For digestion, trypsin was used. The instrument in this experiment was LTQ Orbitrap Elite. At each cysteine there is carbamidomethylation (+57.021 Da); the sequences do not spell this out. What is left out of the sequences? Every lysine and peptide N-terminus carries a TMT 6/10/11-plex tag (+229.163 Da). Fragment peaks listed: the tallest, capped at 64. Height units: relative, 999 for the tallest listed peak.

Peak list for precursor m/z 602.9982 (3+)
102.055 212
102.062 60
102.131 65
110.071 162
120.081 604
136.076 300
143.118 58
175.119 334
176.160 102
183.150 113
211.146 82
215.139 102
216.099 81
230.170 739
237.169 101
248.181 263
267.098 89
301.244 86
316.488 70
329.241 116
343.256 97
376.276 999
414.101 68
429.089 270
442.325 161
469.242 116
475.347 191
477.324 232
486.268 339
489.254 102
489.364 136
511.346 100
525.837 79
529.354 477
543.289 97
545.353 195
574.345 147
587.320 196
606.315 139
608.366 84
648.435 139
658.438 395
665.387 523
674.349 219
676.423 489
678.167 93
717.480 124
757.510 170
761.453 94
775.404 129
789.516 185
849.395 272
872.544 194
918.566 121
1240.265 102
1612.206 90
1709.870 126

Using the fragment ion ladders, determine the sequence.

The precursor, m/z 602.9982 with charge state 3+, has neutral mass 1805.973 Da.

y series, read from the C-terminus, beginning at water plus a proton (19.018):
y1 175.119: +156.101 = R
y? 486.268: +311.149 = residues left unassigned
y? 587.320: +101.052 = T
y? 674.349: +87.029 = S
y? 775.404: +101.055 = T
From the end of the y ladder to the whole peptide (MH+): 1031.58 = residues left unassigned

b series, N-terminal residue first, counted from a proton (1.007):
b1 329.241: +328.234 = V with the terminal +229.16
b2 442.325: +113.084 = L/I
b3 529.354: +87.029 = S
b4 676.423: +147.069 = F
b5 789.516: +113.093 = L/I
b6 918.566: +129.050 = E

Given the precursor mass, the b ion at 918.566 and the y ion at 775.404 break bonds that are 114.02 apart: N

Putting the steps together: VLSFLENTST[311.149]R. This is not a full sequence. Read L as L or I.

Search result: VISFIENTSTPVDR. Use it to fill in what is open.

PVD accounts for the 311.149 gap (calc. 311.148).
Whole peptide: calculated 1805.973 Da, measured 1805.973.

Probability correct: 0.99
Ion assignments: 102.055 immonium E | 120.081 immonium F | 175.119 y_1 | 230.170 cleaved tag | 301.244 a_1 | 329.241 b_1 | 442.325 b_2 | 469.242 y_4-NH3 | 486.268 y_4 | 511.346 b_3-H2O | 529.354 b_3 | 587.320 y_5 | 648.435 a_4 | 674.349 y_6 | 676.423 b_4 | 775.404 y_7 | 789.516 b_5 | 918.566 b_6